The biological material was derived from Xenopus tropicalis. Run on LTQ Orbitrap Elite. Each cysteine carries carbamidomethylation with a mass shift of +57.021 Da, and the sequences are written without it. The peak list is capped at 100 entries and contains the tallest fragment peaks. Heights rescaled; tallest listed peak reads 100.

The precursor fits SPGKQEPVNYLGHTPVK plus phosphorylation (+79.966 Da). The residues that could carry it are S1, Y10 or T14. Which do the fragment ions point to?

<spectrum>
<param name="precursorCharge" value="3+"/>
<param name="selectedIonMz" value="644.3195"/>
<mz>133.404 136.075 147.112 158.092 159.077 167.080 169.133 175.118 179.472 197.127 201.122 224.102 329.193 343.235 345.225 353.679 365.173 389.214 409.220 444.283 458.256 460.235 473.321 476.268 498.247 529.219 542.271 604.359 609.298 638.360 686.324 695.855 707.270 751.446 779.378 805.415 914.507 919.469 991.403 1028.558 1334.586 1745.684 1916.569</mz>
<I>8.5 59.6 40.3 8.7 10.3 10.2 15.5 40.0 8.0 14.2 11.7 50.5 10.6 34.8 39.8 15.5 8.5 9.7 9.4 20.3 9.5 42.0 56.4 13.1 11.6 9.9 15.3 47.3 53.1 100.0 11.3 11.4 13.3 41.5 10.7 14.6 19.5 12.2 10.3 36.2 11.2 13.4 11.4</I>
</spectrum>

b6 at 707.270, y8 at 914.507 and y9 at 1028.558: consistent with S1, not with Y10. ion(s): y6 at 638.360, y7 at 751.446 and y9 at 1028.558 | fits: S1 | does not fit: T14. The answer is S1, corresponding to S[Phospho]PGKQEPVNYLGHTPVK.

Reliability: 99%
Assigned peaks:
- immonium Y, 136.075
- y1, 147.112
- b2-H3PO4, 167.080
- PV-CO internal, 169.133
- PV internal, 197.127
- b3-H3PO4, 224.102
- y3, 343.235
- b7-H3PO4++, 353.679
- LGHT internal, 409.220
- y4, 444.283
- b9-H3PO4++, 460.235
- b6-H3PO4, 609.298
- y6, 638.360
- b6, 707.270
- y7, 751.446
- y14++, 805.415
- y8, 914.507
- b9-H3PO4, 919.469
- y9, 1028.558